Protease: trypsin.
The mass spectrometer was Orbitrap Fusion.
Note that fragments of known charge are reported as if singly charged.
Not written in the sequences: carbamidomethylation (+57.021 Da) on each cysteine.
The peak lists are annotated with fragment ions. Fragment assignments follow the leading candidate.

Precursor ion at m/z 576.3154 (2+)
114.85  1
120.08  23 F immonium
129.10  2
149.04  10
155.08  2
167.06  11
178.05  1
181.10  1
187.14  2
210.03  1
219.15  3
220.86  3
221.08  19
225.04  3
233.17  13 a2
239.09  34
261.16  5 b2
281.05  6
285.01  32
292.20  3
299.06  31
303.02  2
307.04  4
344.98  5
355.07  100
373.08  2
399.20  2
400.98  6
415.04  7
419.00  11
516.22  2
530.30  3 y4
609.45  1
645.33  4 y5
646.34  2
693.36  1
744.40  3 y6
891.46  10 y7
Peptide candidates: {"FLFVDLNQR": "99%"}
Modified residues: none; Calculated monoisotopic mass: 1150.6135 Da; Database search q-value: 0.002; Order not fixed by the main ion series: F1-L2, L6-R9